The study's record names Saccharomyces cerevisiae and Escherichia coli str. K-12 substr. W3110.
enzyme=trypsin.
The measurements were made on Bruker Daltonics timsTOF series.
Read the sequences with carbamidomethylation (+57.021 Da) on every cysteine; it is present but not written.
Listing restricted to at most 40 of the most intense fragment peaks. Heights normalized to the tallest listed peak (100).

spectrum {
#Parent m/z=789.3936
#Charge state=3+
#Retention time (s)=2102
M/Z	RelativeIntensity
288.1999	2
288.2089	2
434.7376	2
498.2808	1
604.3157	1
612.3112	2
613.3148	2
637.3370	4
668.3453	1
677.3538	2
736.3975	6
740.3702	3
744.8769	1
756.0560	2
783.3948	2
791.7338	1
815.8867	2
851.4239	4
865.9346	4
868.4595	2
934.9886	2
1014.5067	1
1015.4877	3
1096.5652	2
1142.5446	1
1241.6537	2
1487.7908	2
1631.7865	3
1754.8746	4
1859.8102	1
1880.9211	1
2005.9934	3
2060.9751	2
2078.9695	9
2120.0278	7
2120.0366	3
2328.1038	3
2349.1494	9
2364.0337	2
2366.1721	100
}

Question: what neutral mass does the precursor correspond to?
2365.159 Da [(m/z − 1.00728) × 3].

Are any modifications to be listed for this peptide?
No reportable modification.

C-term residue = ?
Arginine, symbol R.

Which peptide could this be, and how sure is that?
FVDHLQKIDQQYDVFSDIR
Certainty: near certain, 99%

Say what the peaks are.
| m/z | ion |
|---|---|
| 288.1999 | y2 |
| 434.7376 | b7++ |
| 604.3157 | b10-NH3++ |
| 612.3112 | b5 |
| 637.3370 | y5 |
| 668.3453 | b11-NH3++ |
| 736.3975 | y6 |
| 740.3702 | b6 |
| 783.3948 | prec-H2O+++ |
| 815.8867 | b13++ |
| 851.4239 | y7 |
| 868.4595 | b7 |
| 1014.5067 | y8 |
| 1096.5652 | b9 |
| 1142.5446 | y9 |
| 1754.8746 | y14 |
| 2060.9751 | b17-H2O |
| 2078.9695 | b17 |
| 2120.0366 | y17 |
| 2366.1721 | prec |

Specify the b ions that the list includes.
b5, b6, b7, b9, b13 and b17.

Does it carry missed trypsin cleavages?
1, namely after K7.

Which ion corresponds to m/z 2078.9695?
mz=2078.9695; ion=b17; description=the first 17 residues (FVDHLQKIDQQYDVFSD), charge 1+

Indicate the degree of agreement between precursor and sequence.
The calculated value is m/z 789.3974, and the resulting error is -4.8 ppm.